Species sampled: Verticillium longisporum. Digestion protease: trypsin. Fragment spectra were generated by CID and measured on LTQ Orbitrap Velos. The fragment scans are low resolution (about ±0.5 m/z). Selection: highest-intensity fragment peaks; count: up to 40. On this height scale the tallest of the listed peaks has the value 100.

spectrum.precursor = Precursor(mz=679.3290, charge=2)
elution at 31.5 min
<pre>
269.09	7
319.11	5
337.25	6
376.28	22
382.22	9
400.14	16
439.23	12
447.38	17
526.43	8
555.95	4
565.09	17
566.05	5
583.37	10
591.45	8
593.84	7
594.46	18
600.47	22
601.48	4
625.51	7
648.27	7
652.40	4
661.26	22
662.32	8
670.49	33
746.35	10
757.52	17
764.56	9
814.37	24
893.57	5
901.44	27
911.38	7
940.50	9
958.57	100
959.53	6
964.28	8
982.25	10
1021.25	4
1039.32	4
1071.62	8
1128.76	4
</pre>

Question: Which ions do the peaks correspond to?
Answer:
319.11: y3+ +SGR
376.28: y4+ +G
447.38: y5+ +A
594.46: y6+ +F
757.52: y7+ +Y
814.37: y8+ +G
901.44: y9+ +S
958.57: y10+ +G
1071.62: y11+ +L
1128.76: y12+ +G
565.09: y12++
600.47: y13++ +A
400.14: b5+
764.56: b9+
911.38: b10+ +F
940.50: y10-H2O+
555.95: y12-H2O++
591.45: y13-H2O++
269.09: b4-H2O+
382.22: b5-H2O+
439.23: b6-H2O+
526.43: b7-H2O+
583.37: b8-H2O+
746.35: b9-H2O+
893.57: b10-H2O+
670.49: prec-H2O++
959.53: y10+ M+1

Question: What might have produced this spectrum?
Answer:
1) SAAGLGSGYFAGSGR: 0.99

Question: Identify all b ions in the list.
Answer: b5, b9 and b10.

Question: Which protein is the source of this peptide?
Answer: Peptidase S41 family protein ustP like (HYQ45_015349, A0A8I3AHH2), residues 243 to 257; it is shared, with other genes numbering 1.